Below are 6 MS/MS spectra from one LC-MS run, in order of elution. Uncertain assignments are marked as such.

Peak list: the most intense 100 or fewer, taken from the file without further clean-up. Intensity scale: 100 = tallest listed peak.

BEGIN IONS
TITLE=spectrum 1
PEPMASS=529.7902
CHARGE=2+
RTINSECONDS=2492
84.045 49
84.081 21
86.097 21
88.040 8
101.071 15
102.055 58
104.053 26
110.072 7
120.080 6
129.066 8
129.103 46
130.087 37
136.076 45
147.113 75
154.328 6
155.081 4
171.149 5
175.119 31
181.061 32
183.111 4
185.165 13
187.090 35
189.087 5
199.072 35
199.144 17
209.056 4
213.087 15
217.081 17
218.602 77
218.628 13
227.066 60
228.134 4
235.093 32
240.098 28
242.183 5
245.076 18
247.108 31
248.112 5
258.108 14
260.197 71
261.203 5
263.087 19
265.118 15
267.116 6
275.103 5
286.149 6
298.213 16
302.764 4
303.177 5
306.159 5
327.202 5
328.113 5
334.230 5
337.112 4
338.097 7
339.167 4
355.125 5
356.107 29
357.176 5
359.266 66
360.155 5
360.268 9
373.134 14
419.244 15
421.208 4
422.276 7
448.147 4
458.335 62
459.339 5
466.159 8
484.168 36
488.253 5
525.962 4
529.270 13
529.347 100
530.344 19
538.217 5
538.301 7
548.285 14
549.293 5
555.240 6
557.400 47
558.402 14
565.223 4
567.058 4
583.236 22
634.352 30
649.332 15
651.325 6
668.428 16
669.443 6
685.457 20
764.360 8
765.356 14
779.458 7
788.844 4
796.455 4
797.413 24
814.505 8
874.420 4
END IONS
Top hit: EDEQVVVLK
Conf.: very high, 99%
Cleavages seen: 7 of 8
Peak assignments: 147.11 = y1; 260.20 = y2; 359.27 = y3; 458.34 = y4; 557.40 = y5; 685.46 = y6; 814.51 = y7; 245.08 = b2; 129.10 = y1-18; 130.09 = y1-17; 242.18 = y2-18; 668.43 = y6-17; 227.07 = b2-18; 356.11 = b3-18; 484.17 = b4-18; 583.24 = b5-18; 102.06 = a1; 217.08 = a2; 298.21 = int(VVV); 327.20 = int(QVV); 339.17 = int(EQV-18); 355.13 = int(DEQ-18); 357.18 = int(EQV); 373.13 = int(DEQ); 84.05 = imm(E-18); 84.08 = imm(K-17); 86.10 = imm(L/I); 88.04 = imm(D); 101.07 = imm(Q); 261.20 = y2 isotope; 360.27 = y3 isotope; 459.34 = y4 isotope; 558.40 = y5 isotope

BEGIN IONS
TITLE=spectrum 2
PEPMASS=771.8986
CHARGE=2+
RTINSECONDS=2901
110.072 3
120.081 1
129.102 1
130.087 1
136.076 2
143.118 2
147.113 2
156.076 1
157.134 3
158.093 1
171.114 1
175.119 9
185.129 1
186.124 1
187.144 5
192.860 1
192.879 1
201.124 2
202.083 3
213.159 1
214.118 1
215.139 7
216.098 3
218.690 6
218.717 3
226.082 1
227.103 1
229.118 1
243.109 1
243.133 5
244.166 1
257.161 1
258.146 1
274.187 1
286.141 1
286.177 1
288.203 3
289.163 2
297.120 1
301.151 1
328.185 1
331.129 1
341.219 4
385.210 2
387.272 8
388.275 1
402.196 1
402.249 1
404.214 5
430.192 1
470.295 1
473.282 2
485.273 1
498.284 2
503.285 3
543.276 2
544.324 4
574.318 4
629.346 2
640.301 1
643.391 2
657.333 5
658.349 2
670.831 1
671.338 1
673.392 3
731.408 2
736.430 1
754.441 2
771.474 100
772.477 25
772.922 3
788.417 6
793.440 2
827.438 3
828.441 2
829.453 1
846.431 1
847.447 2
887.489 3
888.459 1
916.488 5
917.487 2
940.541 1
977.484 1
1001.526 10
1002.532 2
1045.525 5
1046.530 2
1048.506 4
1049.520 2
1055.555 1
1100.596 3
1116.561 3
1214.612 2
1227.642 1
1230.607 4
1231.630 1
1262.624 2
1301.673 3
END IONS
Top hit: ALQNAESE[+57.0215]VAALNR
Conf.: moderate, 70%
Peak assignments: 175.12 = y1; 289.16 = y2; 402.25 = y3; 473.28 = y4; 544.32 = y5; 643.39 = y6; 916.49 = y8; 1045.53 = y9; 1116.56 = y10; 1230.61 = y11; 185.13 = b2; 158.09 = y1-17; 670.83 = y12-18(2+); 157.13 = a2; 671.34 = y12-18(2+) isotope; 917.49 = y8 isotope; 1046.53 = y9 isotope

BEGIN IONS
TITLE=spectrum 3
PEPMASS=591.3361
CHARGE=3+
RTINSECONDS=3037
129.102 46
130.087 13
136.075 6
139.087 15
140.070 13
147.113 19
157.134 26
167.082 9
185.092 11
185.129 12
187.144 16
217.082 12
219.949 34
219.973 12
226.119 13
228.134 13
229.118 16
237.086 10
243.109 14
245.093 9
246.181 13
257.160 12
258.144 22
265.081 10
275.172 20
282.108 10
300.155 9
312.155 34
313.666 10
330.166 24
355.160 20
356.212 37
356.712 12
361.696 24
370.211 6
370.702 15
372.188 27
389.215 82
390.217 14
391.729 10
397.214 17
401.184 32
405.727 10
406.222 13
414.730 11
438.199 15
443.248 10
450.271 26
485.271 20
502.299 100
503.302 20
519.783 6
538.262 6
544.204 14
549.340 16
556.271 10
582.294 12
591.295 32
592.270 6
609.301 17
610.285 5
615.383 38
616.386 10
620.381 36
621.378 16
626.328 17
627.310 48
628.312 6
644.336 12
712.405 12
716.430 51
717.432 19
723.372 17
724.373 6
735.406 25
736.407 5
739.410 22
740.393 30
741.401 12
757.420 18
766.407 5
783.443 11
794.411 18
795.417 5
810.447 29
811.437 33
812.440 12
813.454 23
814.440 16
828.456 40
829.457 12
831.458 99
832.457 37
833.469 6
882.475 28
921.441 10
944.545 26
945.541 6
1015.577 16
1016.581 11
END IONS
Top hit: QTGK[+57.0215]TALAIDTIINQK
Conf.: moderate, 70%
Peak assignments: 147.11 = y1; 275.17 = y2; 389.22 = y3; 502.30 = y4; 615.38 = y5; 716.43 = y6; 831.46 = y7; 944.55 = y8; 1015.58 = y9; 644.34 = b6; 757.42 = b7; 828.46 = b8; 414.73 = b8(2+); 813.45 = b15(2+); 129.10 = y1-18; 130.09 = y1-17; 257.16 = y2-18; 258.14 = y2-17; 372.19 = y3-17; 485.27 = y4-17; 556.27 = b5-17; 626.33 = b6-18; 627.31 = b6-17; 313.67 = b6-18(2+); 739.41 = b7-18; 740.39 = b7-17; 370.21 = b7-18(2+); 370.70 = b7-17(2+); 810.45 = b8-18; 811.44 = b8-17; 405.73 = b8-18(2+); 406.22 = b8-17(2+); 519.78 = b10-18(2+); 157.13 = int(AL-28); 185.13 = int(AL); 217.08 = int(DT); 228.13 = int(IN); 229.12 = int(ID); 243.11 = int(NQ); 300.16 = int(AID); 312.16 = int(IDT-18); 330.17 = int(IDT); 443.25 = int(IDTI); 390.22 = y3 isotope; 503.30 = y4 isotope; 616.39 = y5 isotope; 628.31 = b6-17 isotope; 717.43 = y6 isotope; 741.40 = b7-17 isotope; 812.44 = b8-17 isotope; 829.46 = b8 isotope; 832.46 = y7 isotope; 945.54 = y8 isotope; 1016.58 = y9 isotope

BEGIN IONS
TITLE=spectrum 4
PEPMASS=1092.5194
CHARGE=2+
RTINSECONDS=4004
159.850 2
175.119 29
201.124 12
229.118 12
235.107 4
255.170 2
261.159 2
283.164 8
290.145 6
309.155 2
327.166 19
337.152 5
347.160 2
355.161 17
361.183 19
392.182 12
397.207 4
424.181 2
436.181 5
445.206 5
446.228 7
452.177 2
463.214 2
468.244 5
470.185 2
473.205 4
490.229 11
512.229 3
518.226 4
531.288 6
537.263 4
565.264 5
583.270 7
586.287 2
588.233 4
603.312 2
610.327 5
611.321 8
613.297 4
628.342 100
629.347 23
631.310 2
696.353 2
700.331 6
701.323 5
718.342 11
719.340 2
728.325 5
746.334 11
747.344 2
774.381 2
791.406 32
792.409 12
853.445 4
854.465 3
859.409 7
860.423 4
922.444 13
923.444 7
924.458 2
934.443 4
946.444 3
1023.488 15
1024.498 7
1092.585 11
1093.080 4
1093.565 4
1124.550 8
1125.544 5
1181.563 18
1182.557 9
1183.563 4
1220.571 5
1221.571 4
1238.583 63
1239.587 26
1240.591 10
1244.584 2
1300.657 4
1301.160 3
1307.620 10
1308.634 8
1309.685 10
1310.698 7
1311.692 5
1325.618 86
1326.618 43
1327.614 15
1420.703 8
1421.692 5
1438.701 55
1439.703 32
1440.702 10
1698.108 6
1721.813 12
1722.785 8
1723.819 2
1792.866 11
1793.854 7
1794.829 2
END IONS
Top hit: DLYAN[-17.0265]SVLSGGTTMYPGIADR
Conf.: moderate, 70%
Peak assignments: 175.12 = y1; 290.15 = y2; 361.18 = y3; 531.29 = y5; 628.34 = y6; 791.41 = y7; 922.44 = y8; 1023.49 = y9; 1124.55 = y10; 1181.56 = y11; 1238.58 = y12; 1325.62 = y13; 1438.70 = y14; 1721.81 = y17; 1792.87 = y18; 229.12 = b2; 392.18 = b3; 463.21 = b4; 746.33 = b7; 859.41 = b8; 946.44 = b9; 610.33 = y6-18; 611.32 = y6-17; 774.38 = y7-17; 1220.57 = y12-18; 1307.62 = y13-18; 1420.70 = y14-18; 445.21 = b4-18; 728.33 = b7-18; 1244.58 = b13-18; 201.12 = a2; 718.34 = a7; 235.11 = int(YA); 355.16 = int(AN[-17.0265]SV); 397.21 = int(N[-17.0265]SVL); 629.35 = y6 isotope; 719.34 = a7 isotope; 792.41 = y7 isotope; 923.44 = y8 isotope; 1024.50 = y9 isotope; 1125.54 = y10 isotope; 1182.56 = y11 isotope; 1183.56 = y11 2nd isotope; 1221.57 = y12-18 isotope; 1239.59 = y12 isotope; 1240.59 = y12 2nd isotope; 1308.63 = y13-18 isotope; 1326.62 = y13 isotope; 1327.61 = y13 2nd isotope; 1439.70 = y14 isotope; 1440.70 = y14 2nd isotope; 1793.85 = y18 isotope

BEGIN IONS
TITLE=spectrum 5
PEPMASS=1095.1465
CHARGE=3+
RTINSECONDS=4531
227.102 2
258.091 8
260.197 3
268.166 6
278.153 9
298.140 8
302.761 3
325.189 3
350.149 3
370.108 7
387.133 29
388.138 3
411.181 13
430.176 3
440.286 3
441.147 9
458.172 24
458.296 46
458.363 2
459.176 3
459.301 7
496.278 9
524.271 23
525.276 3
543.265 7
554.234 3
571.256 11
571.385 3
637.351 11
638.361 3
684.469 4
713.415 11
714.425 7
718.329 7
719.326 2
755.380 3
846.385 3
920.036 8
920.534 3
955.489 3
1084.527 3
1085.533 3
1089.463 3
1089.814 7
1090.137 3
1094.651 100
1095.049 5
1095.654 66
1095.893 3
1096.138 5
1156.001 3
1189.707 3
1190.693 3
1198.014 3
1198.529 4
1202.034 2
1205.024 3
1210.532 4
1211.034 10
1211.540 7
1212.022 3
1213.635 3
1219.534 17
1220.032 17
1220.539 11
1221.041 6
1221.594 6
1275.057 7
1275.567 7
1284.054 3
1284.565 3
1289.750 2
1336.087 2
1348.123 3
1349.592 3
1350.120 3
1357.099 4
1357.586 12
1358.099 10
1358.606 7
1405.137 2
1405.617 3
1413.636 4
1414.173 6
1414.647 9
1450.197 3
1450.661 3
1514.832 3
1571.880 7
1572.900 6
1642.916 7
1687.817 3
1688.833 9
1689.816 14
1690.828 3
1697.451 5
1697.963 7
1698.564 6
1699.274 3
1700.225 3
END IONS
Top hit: C[+57.0215]PEALFQPSFLGMESC[+57.0215]GIHETVYNSIMK + a calcium ion in place of two protons (+37.947 Da) (site open)
Conf.: low, 40%
Peak assignments: 278.15 = y2; 755.38 = y6; 955.49 = y8; 1084.53 = y9; 1221.59 = y10; 1219.53 = y21(2+); 1357.10 = y23(2+); 1413.64 = y24(2+); 258.09 = b2; 387.13 = b3; 458.17 = b4; 571.26 = b5; 718.33 = b6; 846.39 = b7; 1210.53 = y21-18(2+); 1211.03 = y21-17(2+); 1275.06 = y22-17(2+); 1405.14 = y24-17(2+); 430.18 = a4; 543.27 = a5; 1089.46 = precursor-17(3+); 298.14 = int(PEA); 388.14 = b3 isotope; 459.18 = b4 isotope; 719.33 = b6 isotope; 1085.53 = y9 isotope; 1211.54 = y21-17(2+) isotope; 1220.03 = y21(2+) isotope; 1220.54 = y21(2+) 2nd isotope; 1221.04 = y21(2+) 3rd isotope; 1275.57 = y22-17(2+) isotope

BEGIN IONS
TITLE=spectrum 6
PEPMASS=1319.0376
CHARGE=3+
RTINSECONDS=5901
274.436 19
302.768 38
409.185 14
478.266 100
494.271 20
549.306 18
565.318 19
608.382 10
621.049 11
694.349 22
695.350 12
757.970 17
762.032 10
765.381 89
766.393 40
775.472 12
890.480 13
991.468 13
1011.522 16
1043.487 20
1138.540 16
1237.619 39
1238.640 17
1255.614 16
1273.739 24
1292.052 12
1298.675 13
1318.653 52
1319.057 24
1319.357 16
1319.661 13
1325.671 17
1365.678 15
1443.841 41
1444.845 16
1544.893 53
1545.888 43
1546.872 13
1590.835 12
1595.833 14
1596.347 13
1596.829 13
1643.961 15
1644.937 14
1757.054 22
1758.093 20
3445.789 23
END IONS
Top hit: TAAIHAEAPEFVQM[+15.9949]SVEQEILVTGIK[+58.0055]VVDLLAPYAK
Conf.: very low, 35%
Peak assignments: 478.27 = y4; 549.31 = y5; 775.47 = y7; 890.48 = y8; 1644.94 = y15; 1595.83 = y28(2+); 494.27 = b5; 565.32 = b6; 694.35 = b7; 765.38 = b8; 991.47 = b10; 1138.54 = b11; 1237.62 = b12; 1365.68 = b13; 1590.84 = b29(2+); 409.19 = int(HAEA); 695.35 = b7 isotope; 1596.35 = y28(2+) isotope

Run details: Sample species: Drosophila melanogaster. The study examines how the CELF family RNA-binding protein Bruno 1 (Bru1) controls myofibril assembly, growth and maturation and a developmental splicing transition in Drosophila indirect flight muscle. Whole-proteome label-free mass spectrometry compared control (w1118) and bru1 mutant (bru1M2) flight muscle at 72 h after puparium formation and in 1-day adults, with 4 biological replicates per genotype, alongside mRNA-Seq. Conditions of this sample: material: flight muscle. Proteolysis was carried out with trypsin. Mass spectrometer Q Exactive HF, fragmentation HCD.